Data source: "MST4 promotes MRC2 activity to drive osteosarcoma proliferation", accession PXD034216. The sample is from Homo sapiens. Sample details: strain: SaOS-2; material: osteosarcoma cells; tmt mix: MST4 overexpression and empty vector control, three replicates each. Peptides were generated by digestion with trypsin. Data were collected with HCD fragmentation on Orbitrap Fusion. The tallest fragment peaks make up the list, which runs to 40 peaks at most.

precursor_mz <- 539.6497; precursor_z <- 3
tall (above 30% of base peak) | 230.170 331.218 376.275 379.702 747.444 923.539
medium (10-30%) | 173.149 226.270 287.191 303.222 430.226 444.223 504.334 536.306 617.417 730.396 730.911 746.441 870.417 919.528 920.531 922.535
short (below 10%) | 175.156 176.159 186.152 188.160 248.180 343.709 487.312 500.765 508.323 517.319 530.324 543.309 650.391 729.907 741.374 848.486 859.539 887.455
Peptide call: [TMT6plex]-QREDELIQK[TMT6plex], probability 0.99
PTMs: a TMT 6/10/11-plex tag on the N-terminus and a TMT 6/10/11-plex tag on K9 | Molecular formula: C64[13C]8H123N17[15N]2O22 | Calculated monoisotopic mass: 1615.9299 Da | Share of listed intensity explained: 41% | From protein: bMERB domain-containing protein 1 (BMERB1, Q96MC5) | Taxon: Homo sapiens | Observed mass: 1615.927 Da
Ions assigned:
intact tag: 230.170
y1: 376.275
b4^2: 379.702
y2: 504.334
b5^2: 444.223
y3: 617.417
b5-NH3: 870.417
b4-NH3: 741.374
b6^2: 500.765
y7-H2O^2: 543.309
y5: 859.539